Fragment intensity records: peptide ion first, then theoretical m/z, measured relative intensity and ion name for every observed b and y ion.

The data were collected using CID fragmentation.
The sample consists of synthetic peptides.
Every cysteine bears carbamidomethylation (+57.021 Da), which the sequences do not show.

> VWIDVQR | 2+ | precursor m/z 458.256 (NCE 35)
175.119 ... 10 y1
259.140 ... 20 y4++
286.155 ... 599 b2
303.178 ... 20 y2
399.239 ... 80 b3
402.246 ... 40 y3
408.722 ... 70 y6++
514.266 ... 20 b4
517.273 ... 240 y4
613.334 ... 20 b5
630.357 ... 999 y5
741.393 ... 20 b6
816.436 ... 30 y6

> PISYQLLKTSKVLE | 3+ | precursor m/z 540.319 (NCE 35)
211.144 ... 80 b2
261.145 ... 46 y2
298.176 ... 11 b3
402.745 ... 34 y7++
459.287 ... 11 y8++
472.284 ... 11 b8++
488.308 ... 34 y4
515.829 ... 23 y9++
522.808 ... 46 b9++
566.324 ... 23 b10++
575.340 ... 46 y5
579.858 ... 23 y10++
589.298 ... 34 b5
630.372 ... 46 b11++
661.390 ... 80 y11++
676.388 ... 103 y6
679.906 ... 80 b12++
702.382 ... 69 b6
704.906 ... 999 y12++
736.448 ... 126 b13++
761.448 ... 333 y13++
804.483 ... 80 y7
815.466 ... 34 b7
917.567 ... 23 y8
1030.651 ... 11 y9

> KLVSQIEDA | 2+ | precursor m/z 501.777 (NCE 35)
205.082 ... 430 y2
214.647 ... 10 b4++
242.186 ... 80 b2
334.124 ... 200 y3
335.218 ... 30 b6++
341.255 ... 739 b3
399.740 ... 110 b7++
428.287 ... 110 b4
447.209 ... 260 y4
457.253 ... 939 b8++
556.345 ... 330 b5
575.267 ... 70 y5
662.299 ... 599 y6
669.429 ... 579 b6
761.368 ... 80 y7
798.472 ... 999 b7
874.452 ... 30 y8
913.499 ... 200 b8

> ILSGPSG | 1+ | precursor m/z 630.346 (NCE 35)
260.124 ... 529 y3
314.207 ... 20 b3
317.146 ... 220 y4
371.229 ... 30 b4
404.178 ... 999 y5
468.282 ... 30 b5
517.262 ... 90 y6
555.314 ... 140 b6

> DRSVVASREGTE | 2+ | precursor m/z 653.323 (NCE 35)
272.135 ... 20 b2
436.241 ... 30 b8++
458.236 ... 10 b4
500.762 ... 60 b9++
529.273 ... 20 b10++
557.304 ... 70 b5
579.797 ... 30 b11++
591.273 ... 10 y5
595.810 ... 999 y11++
628.341 ... 40 b6
678.305 ... 40 y6
715.373 ... 20 b7
749.342 ... 100 y7
848.411 ... 90 y8
947.479 ... 40 y9
1034.511 ... 120 y10

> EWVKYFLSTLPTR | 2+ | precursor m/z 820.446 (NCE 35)
276.167 ... 51 y2
316.129 ... 102 b2
373.219 ... 256 y3
415.198 ... 102 b3
486.303 ... 128 y4
543.293 ... 77 b4
587.351 ... 128 y5
613.351 ... 256 y10++
634.340 ... 51 b10++
662.885 ... 230 y11++
674.383 ... 563 y6
682.866 ... 51 b11++
706.356 ... 384 b5
733.390 ... 102 b12++
755.924 ... 333 y12++
787.467 ... 333 y7
853.424 ... 102 b6
934.536 ... 666 y8
966.508 ... 154 b7
1097.599 ... 999 y9
1154.588 ... 51 b9
1225.694 ... 179 y10
1267.672 ... 77 b10
1324.762 ... 51 y11

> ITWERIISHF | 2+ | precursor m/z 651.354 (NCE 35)
215.139 ... 30 b2
303.145 ... 200 y2
386.727 ... 20 y6++
390.177 ... 360 y3
400.227 ... 20 b6++
401.218 ... 20 b3
451.248 ... 30 y7++
456.769 ... 20 b7++
500.285 ... 20 b8++
503.261 ... 220 y4
530.261 ... 50 b4
544.288 ... 470 y8++
568.814 ... 919 b9++
594.812 ... 340 y9++
616.345 ... 90 y5
686.362 ... 100 b5
772.446 ... 180 y6
799.446 ... 190 b6
901.489 ... 80 y7
912.530 ... 999 b7
999.562 ... 539 b8
1087.568 ... 180 y8
1136.621 ... 90 b9
1188.616 ... 30 y9

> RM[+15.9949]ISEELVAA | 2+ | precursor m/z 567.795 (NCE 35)
438.218 ... 110 b7++
487.752 ... 829 b8++
523.271 ... 999 b9++
762.345 ... 10 b6
875.429 ... 120 b7
974.498 ... 170 b8